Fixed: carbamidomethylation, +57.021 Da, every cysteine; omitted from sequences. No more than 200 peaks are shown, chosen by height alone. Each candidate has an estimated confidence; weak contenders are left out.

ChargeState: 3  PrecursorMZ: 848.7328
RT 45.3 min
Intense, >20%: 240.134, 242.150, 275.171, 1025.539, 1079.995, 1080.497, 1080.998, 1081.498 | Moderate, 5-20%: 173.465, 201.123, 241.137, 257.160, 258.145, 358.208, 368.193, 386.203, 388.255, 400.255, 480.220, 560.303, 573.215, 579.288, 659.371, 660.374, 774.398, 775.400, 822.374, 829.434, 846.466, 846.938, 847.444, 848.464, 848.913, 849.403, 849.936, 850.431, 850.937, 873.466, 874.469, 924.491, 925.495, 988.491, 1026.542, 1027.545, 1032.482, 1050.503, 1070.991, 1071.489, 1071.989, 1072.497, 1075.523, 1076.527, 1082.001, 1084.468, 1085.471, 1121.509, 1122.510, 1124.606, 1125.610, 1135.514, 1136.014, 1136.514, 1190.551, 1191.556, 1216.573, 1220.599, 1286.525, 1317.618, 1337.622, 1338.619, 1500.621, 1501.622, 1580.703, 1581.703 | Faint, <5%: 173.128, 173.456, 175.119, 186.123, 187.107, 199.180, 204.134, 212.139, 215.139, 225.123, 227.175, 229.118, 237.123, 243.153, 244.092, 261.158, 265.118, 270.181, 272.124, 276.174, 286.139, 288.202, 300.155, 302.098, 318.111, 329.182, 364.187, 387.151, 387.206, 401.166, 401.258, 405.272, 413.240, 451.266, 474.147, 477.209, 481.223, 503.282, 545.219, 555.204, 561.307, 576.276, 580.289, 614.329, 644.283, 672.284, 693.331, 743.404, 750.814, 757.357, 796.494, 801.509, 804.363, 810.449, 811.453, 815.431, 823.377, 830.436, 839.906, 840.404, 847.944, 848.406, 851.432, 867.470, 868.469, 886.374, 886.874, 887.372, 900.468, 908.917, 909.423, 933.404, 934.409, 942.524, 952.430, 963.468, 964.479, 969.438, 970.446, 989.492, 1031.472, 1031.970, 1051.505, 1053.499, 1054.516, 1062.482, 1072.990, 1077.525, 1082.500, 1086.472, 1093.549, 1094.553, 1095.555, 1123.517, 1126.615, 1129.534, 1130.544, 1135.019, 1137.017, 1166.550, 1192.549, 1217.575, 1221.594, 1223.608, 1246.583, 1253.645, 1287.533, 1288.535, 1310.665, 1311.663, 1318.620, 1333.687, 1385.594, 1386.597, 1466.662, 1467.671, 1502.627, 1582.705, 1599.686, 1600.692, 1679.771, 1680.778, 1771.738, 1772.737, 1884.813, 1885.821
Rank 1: GSLQPGTSHVNEFDSDVDVGDLQK
How sure: high, 99%
PTMs: none; Share of listed intensity explained: 56%; Precursor neutral mass: 2543.177 Da
Fragment assignments:
173.128,int SL-CO
201.123,int SL
229.118,int DL
240.134,b3-H2O
241.137,b3-H2O iso1
242.150,int LQ
243.153,int LQ iso1
244.092,int NE
257.160,y2-H2O
258.145,b3
272.124,int DVG
275.171,y2
276.174,y2 iso1
286.139,int GDL
329.182,int SLQ
358.208,a4
368.193,b4-H2O
386.203,b4
387.151,int DVGD
387.206,b4 iso1
388.255,y3
480.220,int HVNE
481.223,int HVNE iso1
503.282,y4
560.303,y5
561.307,y5 iso1
579.288,int PGTSHV
580.289,int PGTSHV iso1
659.371,y6
660.374,y6 iso1
774.398,y7
775.400,y7 iso1
873.466,y8
874.469,y8 iso1
908.917,y16++
909.423,y16++ iso1
952.430,y17++
988.491,y9
989.492,y9 iso1
1031.472,y19++
1031.970,y19++ iso1
1070.991,y20-H2O++
1071.489,y20-NH3++
1071.989,y20-NH3++ iso1
1072.497,y20-NH3++ iso2
1072.990,y20-NH3++ iso3
1075.523,y10
1076.527,y10 iso1
1077.525,y10 iso2
1079.995,y20++
1080.497,y20++ iso1
1080.998,y20++ iso2
1081.498,y20++ iso3
1135.019,y21-H2O++
1135.514,b22++
1136.014,b22++ iso1
1136.514,b22++ iso2
1137.017,b22++ iso3
1190.551,y11
1191.556,y11 iso1
1192.549,y11 iso2
1337.622,y12
1338.619,y12 iso1
1466.662,y13
1467.671,y13 iso1
1580.703,y14
1581.703,y14 iso1
1582.705,y14 iso2
1679.771,y15
1680.778,y15 iso1
Looks chimeric with: TYVLGISGGQDSTLTGK [z=2] - y2 204.134, b2 265.118, b3 364.187, y10 963.468, y11 1050.503, y14 1333.687

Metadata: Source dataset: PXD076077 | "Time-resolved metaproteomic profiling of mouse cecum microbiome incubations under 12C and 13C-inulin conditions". Digestion protease: trypsin. Instrument: Orbitrap Fusion, HCD.